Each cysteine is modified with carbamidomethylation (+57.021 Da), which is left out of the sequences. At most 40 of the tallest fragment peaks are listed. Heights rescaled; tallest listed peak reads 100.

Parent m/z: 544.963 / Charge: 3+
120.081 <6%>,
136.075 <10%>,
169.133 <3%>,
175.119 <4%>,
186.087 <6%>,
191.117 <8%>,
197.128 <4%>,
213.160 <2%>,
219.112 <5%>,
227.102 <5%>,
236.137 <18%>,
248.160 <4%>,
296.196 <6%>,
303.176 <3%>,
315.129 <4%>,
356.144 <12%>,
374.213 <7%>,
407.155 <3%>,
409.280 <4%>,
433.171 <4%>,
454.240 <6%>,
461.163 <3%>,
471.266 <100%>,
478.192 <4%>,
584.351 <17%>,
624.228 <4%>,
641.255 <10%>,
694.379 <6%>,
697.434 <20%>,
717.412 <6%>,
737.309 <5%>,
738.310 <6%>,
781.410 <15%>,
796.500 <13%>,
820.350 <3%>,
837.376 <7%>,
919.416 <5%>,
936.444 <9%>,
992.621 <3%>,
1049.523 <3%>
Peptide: ANEYYPVVLIPAGAR (99%)
Mods: none
Elemental formula: C76H117N19O21
Calculated mass: 1631.8671 Da
Intensity explained: 79%
Bonds covered: 12 of 14
Stretches of unproven order: A1-N2, G13-A14
Assignments: 136.075 -> immonium Y; 169.133 -> internal PV-CO; 175.119 -> y(1); 186.087 -> b(2); 197.128 -> internal PV; 213.160 -> internal VL; 236.137 -> y(5)++; 296.196 -> internal PVV; 303.176 -> y(3); 315.129 -> b(3); 374.213 -> y(4); 407.155 -> internal NEY; 409.280 -> internal PVVL; 454.240 -> y(5)-NH3; 461.163 -> b(4)-NH3; 471.266 -> y(5); 478.192 -> b(4); 584.351 -> y(6); 624.228 -> b(5)-NH3; 641.255 -> b(5); 697.434 -> y(7); 738.310 -> b(6); 796.500 -> y(8); 820.350 -> b(7)-NH3; 837.376 -> b(7); 919.416 -> b(8)-NH3; 936.444 -> b(8); 992.621 -> y(10); 1049.523 -> b(9)

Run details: Derived from Homo sapiens. Cleaved with trypsin. Fragmentation type: HCD.